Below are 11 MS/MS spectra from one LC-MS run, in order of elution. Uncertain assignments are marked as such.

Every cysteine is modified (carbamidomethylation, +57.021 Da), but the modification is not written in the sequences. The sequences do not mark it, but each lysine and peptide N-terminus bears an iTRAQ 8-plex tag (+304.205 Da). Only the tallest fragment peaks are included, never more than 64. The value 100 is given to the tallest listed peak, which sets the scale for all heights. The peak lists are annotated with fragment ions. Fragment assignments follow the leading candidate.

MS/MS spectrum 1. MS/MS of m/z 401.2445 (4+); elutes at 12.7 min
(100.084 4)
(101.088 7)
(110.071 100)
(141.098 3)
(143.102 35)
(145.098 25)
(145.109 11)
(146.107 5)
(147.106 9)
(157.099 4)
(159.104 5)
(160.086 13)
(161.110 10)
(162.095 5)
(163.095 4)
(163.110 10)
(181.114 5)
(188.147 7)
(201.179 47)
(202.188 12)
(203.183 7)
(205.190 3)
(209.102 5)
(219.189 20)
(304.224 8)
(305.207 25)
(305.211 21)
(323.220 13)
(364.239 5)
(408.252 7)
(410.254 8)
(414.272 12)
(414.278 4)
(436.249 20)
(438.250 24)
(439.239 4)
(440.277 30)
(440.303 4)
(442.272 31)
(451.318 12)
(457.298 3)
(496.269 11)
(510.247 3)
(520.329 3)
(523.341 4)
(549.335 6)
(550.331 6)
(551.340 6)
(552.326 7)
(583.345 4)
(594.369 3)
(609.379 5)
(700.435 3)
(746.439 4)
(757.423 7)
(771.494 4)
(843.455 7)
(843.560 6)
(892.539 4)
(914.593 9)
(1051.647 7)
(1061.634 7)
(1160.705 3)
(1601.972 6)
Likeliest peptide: unassigned

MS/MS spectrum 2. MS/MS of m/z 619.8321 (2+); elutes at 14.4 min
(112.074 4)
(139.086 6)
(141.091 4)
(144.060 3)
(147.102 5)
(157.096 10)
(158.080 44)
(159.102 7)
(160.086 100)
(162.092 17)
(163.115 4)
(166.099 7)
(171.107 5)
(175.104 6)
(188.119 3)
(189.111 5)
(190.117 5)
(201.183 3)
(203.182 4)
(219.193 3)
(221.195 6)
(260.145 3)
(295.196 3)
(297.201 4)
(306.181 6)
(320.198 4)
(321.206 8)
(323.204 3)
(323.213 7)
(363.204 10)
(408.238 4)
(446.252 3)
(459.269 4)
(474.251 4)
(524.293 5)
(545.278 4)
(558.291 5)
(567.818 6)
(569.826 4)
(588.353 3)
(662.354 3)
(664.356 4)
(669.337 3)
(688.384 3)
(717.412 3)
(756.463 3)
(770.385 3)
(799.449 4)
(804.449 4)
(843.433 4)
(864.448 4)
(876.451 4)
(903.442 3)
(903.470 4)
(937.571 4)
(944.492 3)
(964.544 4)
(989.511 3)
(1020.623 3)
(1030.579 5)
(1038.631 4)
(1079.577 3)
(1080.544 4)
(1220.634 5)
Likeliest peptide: unidentified

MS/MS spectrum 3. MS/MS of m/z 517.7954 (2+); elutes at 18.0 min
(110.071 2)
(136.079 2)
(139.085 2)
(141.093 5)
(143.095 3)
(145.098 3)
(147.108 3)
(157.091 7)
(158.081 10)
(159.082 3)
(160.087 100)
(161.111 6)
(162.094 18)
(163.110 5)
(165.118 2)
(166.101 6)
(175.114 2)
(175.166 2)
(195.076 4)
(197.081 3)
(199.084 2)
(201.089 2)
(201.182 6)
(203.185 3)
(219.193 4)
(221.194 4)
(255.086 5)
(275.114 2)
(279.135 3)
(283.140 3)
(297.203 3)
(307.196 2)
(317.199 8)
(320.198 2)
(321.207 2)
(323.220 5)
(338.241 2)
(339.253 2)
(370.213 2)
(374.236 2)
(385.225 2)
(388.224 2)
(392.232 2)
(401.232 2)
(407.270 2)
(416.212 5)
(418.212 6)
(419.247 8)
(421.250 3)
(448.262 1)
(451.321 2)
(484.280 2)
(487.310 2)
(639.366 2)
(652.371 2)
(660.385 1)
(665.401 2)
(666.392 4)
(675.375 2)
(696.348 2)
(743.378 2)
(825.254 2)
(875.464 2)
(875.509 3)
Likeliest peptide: not identified

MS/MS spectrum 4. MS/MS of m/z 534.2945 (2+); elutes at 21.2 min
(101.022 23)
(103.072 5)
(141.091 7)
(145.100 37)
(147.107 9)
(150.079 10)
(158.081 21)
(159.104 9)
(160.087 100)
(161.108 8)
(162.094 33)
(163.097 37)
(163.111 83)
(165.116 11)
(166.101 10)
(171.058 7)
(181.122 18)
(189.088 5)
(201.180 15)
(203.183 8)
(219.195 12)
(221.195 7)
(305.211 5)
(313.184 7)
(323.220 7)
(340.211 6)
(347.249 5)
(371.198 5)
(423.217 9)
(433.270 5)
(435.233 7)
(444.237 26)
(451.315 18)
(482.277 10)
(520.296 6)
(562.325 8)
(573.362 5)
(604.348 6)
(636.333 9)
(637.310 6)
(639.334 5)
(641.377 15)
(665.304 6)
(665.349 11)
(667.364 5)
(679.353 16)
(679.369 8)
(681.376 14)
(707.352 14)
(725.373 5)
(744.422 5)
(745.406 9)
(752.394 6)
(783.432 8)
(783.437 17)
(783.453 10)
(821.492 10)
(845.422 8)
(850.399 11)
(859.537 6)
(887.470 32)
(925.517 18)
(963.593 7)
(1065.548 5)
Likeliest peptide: not identified

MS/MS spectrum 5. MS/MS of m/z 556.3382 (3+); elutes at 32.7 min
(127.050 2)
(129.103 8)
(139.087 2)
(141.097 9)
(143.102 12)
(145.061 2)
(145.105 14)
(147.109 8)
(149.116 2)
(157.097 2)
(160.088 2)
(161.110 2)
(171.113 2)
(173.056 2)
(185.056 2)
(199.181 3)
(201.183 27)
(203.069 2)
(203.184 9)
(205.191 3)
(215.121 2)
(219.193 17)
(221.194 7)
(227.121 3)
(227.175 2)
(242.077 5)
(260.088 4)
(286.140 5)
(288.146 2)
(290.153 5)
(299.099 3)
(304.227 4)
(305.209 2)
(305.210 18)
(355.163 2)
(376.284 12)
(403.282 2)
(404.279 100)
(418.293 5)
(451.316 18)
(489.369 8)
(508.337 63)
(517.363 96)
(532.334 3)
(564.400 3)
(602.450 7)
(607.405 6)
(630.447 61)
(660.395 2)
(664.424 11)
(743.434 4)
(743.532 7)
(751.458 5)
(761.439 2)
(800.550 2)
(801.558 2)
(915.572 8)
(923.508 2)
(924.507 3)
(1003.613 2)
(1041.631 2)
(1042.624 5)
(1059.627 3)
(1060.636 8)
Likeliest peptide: no peptide assigned

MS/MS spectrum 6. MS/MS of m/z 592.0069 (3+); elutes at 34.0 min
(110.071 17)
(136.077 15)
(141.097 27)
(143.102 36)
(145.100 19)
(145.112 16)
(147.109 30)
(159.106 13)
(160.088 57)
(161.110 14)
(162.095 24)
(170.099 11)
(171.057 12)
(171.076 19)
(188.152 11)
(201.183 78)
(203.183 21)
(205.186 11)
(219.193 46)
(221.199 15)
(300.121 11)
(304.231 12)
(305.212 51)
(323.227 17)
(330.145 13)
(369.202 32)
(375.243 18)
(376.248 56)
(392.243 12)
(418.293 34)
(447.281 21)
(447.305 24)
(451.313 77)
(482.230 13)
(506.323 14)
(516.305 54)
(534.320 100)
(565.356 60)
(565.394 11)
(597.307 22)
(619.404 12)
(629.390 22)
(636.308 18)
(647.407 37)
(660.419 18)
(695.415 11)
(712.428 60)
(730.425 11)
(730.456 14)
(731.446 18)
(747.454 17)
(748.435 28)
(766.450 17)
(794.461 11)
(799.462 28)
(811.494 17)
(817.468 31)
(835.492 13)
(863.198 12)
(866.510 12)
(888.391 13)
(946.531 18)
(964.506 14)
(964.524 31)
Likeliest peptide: no confident match
A peptide near this m/z would explain some peaks: AASITSEVFNK [z=3] - 534.320: b(3); 647.407: b(4); 712.428: y(3); 811.494: y(4); 964.524: b(7)

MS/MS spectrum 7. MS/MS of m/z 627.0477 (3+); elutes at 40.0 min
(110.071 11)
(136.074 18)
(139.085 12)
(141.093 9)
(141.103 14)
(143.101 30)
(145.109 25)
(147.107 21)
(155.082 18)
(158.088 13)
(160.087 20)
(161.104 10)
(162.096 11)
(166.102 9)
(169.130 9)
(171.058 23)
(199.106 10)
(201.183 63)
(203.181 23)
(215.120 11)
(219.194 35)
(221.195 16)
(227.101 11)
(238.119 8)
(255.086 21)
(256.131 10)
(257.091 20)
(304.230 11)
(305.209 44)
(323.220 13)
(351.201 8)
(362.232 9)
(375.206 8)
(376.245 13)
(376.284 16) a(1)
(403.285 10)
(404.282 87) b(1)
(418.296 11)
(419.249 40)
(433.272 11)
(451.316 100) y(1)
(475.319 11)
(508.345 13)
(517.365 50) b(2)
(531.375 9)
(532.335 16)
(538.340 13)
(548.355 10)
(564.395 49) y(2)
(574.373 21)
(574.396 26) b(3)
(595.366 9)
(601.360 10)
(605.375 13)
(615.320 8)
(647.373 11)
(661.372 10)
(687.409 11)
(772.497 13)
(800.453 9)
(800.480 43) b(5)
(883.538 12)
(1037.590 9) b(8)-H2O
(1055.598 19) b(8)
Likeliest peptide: VIGPEPTGFLLK, likely

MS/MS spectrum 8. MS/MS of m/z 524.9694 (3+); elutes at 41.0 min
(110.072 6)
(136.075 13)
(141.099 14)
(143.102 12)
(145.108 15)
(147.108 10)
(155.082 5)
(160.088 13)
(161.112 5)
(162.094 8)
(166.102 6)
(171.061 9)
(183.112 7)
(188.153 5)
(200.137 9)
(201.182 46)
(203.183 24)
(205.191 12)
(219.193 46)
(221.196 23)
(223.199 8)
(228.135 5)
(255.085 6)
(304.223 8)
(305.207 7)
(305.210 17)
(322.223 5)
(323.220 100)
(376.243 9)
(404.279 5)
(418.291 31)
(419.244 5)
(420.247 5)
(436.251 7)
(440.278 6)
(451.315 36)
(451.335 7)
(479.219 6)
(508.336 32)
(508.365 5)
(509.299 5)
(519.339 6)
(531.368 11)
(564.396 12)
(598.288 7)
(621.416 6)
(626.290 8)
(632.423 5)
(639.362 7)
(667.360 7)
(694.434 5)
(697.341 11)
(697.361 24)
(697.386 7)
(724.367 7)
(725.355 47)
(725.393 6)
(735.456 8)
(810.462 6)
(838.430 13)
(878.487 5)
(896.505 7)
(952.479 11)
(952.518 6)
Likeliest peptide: no confident match

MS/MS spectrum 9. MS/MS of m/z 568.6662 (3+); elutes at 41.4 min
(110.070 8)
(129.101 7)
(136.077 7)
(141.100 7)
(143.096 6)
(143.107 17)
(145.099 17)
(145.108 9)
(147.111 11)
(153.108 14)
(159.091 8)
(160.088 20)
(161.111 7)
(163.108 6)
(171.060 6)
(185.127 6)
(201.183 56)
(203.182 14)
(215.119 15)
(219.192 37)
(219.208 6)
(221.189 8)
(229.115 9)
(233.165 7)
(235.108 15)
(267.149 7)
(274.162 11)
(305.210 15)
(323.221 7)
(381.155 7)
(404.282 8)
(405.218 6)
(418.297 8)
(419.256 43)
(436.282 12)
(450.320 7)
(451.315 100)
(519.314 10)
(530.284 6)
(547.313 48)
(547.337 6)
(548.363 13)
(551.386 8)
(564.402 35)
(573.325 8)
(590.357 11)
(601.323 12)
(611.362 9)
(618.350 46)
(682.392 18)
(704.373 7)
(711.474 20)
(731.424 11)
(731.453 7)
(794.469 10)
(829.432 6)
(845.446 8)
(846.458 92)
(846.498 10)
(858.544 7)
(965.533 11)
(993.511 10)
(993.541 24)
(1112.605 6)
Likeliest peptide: unassigned

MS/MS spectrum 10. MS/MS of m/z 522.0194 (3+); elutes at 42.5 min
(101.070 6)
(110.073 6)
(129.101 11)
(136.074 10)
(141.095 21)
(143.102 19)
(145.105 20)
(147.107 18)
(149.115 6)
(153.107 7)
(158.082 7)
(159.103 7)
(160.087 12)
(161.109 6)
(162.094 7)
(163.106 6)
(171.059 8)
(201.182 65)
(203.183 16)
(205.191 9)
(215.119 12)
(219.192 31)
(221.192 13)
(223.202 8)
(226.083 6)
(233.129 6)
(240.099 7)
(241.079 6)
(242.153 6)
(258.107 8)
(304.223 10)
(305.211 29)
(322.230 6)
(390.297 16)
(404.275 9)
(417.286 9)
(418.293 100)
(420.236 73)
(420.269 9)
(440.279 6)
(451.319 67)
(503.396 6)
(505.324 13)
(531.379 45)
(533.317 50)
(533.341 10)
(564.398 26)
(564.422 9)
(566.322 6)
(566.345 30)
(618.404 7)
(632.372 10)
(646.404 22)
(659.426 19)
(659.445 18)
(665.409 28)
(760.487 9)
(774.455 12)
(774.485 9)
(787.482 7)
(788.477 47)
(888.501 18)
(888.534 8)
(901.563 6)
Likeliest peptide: not identified

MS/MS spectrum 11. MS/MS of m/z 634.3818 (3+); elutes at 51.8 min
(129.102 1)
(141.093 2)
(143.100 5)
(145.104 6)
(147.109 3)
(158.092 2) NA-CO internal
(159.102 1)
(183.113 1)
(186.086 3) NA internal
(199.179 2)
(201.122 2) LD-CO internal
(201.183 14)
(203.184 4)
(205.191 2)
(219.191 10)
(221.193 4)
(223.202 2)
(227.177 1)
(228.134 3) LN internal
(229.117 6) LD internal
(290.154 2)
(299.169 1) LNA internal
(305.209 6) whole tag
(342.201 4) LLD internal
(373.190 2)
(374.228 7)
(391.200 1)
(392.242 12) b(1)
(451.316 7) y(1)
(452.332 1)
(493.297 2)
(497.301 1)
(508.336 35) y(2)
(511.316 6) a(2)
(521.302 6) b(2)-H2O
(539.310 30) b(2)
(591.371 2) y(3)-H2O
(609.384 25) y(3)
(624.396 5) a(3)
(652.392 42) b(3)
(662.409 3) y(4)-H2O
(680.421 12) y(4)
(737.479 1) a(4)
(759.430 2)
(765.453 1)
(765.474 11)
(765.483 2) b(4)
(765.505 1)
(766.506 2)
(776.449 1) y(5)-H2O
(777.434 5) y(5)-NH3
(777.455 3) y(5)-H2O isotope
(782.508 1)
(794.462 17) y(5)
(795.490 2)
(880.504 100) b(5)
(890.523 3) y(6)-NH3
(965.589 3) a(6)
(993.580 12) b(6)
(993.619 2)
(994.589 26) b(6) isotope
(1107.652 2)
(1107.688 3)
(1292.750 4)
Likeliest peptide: SFLLDLLNATGK isolated at M+1, probable

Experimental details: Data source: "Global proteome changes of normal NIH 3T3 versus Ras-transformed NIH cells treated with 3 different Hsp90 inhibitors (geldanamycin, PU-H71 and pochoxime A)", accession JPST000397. Species: Mus musculus. Sample details: material: cultured fibroblast cells; time: 24 h treatment; medium: DMEM with 10% fetal bovine serum; mixed in run: normal NIH-3T3 and Ras-transformed NIH-3T3 cells treated with vehicle (DMSO), geldanamycin, PU-H71 or pochoxime A. Enzyme: trypsin. Instrument = TripleTOF 5600.